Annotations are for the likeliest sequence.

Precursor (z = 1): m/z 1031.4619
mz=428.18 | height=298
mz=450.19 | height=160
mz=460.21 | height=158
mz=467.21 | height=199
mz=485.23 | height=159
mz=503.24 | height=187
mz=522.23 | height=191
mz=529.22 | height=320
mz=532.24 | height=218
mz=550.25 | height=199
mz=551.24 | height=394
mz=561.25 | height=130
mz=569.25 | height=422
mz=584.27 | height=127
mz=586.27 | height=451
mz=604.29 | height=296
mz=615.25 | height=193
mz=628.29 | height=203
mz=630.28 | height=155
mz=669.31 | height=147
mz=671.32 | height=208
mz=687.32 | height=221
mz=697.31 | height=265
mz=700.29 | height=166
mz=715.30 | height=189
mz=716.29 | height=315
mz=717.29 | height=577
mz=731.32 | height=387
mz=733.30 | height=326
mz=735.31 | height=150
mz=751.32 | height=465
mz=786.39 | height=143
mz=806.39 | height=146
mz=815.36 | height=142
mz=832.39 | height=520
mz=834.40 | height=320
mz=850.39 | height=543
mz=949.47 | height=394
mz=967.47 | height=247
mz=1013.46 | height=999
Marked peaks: y3 = 428.18 | y4 = 529.22 | y5 = 630.28 | y6 = 731.32 | b5 = 503.24 | b6 = 604.29 | b7 = 751.32 | b8 = 850.39 | b5-H2O = 485.23 | b6-H2O = 586.27 | b8-CH4SO = 786.39 | b8-H2O = 832.39 | precursor-CH4SO = 967.47 | precursor-H2O = 1013.46
Possible peptides: {"QTATTTM[+15.9949]VY": "confident, 98%"}
Chemical formula: C43H70N10O17S
Theoretical neutral mass: 1030.4641 Da
Error: -9.2 ppm
Bond coverage: 6 of 8
Measured neutral mass: 1030.455 Da

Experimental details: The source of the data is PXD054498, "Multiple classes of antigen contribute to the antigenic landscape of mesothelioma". The origin of the sample is Homo sapiens. Recorded for this sample: material: pleural effusion cells; clinical group: epithelioid malignant pleural mesothelioma; extract: HLA class I peptides (W6/32 immunoprecipitation). The peptides were measured without protease digestion. Instrument = Bruker Daltonics timsTOF series.